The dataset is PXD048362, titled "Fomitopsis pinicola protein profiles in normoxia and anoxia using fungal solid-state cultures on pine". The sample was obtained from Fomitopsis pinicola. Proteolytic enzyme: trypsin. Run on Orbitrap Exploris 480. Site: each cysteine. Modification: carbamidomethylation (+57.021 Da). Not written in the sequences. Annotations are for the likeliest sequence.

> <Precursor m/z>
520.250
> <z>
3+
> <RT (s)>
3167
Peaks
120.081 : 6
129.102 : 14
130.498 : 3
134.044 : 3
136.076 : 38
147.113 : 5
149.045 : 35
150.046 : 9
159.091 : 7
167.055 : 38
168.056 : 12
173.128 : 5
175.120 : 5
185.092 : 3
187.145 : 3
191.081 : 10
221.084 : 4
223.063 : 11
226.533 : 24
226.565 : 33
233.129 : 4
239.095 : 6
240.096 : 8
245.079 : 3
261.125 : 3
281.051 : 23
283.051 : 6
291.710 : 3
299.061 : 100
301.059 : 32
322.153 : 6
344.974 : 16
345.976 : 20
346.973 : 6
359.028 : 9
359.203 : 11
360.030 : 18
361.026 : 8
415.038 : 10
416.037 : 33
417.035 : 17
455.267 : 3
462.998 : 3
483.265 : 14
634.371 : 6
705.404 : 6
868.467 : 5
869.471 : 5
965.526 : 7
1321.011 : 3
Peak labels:
ion	m/z
y1 +R	175.120
y3 +PS	359.203
y5 +FK	634.371
y6 +A	705.404
y7 +Y	868.467
y8 +P	965.526
y8 2+	483.265
a2	322.153
imm(F)	120.081
imm(Y)	136.076
imm(W)	159.091
y7 isotope	869.471
First choice: YWEDPYAFKPSR (0.99)
Calculated mass: 1557.7252 Da | Bond coverage: 6 of 11 | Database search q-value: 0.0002 | Source protein: Cytochrome P450 (FOMPIDRAFT_149332, S8FAZ6) | Position in protein: 403-414 | Measured neutral mass: 1557.728 Da